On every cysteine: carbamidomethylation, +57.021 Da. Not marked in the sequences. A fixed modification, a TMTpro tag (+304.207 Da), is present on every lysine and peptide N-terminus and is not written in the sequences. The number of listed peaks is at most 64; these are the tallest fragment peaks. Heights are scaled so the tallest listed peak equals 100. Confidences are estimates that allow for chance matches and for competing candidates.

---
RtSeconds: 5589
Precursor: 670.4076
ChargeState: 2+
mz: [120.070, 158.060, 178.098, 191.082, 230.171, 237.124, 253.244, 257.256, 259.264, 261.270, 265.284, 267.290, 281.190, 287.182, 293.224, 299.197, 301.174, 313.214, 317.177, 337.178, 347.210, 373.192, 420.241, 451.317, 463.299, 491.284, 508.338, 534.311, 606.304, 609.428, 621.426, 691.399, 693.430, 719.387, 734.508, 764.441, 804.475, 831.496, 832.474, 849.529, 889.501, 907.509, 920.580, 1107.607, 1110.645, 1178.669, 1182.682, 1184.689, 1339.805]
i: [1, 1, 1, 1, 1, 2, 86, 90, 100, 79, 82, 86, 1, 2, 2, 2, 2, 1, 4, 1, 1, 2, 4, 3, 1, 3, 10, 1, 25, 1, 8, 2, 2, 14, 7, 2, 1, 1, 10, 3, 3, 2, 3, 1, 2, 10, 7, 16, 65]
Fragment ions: 451.32 (y1) | 508.34 (y2) | 621.43 (y3) | 734.51 (y4) | 849.53 (y5) | 920.58 (y6) | 420.24 (b1) | 491.28 (b2) | 606.30 (b3) | 719.39 (b4) | 832.47 (b5) | 889.50 (b6) | 804.48 (a5) | 1339.81 (precursor)
Best candidate: DADILGK
Estimated confidence: 0.85
Alternatives: nothing close
Calculated monoisotopic mass: 1338.8004 Da | Error: +0.2 ppm | Backbone bonds with an ion: 6 of 6 | Precursor neutral mass: 1338.801 Da | Residues the ladder does not order: none

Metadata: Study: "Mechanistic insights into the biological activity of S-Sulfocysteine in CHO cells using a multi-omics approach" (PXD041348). The analysed material came from Cricetulus griseus. Recorded for this sample: run type: fraction series; strain: CHO-K1 GS; material: cells; extract: tryptic peptides, high pH reversed-phase fraction; fraction: fraction 2. The digest was prepared with trypsin. The mass spectrometer was timsTOF Pro.